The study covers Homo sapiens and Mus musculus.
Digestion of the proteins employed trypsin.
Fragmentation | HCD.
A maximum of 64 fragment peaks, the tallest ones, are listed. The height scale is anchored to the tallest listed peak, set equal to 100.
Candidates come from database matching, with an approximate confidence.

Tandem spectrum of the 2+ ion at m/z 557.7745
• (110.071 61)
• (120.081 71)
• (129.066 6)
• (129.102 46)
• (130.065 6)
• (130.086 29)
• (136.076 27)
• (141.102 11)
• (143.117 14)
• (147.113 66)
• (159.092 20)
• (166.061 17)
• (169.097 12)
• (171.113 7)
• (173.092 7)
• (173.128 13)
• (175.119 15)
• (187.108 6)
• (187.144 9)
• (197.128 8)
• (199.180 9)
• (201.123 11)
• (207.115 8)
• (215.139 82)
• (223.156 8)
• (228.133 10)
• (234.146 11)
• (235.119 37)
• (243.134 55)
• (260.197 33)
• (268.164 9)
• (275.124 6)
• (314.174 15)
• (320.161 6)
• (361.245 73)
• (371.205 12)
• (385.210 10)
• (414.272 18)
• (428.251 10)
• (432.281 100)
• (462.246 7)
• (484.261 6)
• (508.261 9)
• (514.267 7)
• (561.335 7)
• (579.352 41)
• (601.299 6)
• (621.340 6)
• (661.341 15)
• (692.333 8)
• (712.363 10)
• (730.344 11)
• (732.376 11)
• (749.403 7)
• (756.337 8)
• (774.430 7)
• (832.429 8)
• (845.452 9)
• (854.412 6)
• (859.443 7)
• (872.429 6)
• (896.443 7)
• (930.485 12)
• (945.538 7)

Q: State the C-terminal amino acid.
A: Lysine (K).

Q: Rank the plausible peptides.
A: IEAAC(+47.98)FATIK
Est. probability: 0.90

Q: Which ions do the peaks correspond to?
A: 432.281: y4, 215.139: a2, 361.245: y3, 120.081: imm(F), 147.113: y1, 243.134: b2, 129.102: y1-H2O, 579.352: y5, 260.197: y2, 130.086: y1-NH3, 414.272: y4-H2O, 314.174: b3, 730.344: y6, 385.210: b4, 561.335: y5-H2O, 173.092: int AT, 854.412: y8-H2O, 320.161: int FAT

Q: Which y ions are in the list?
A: y1, y2, y3, y4, y5 and y6.

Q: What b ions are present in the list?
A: b2, b3 and b4.

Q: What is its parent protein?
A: Isocitrate dehydrogenase [NAD] subunit alpha, mitochondrial (IDH3A, P50213, Homo sapiens), residues 327 to 336; it is shared, with other genes numbering 1.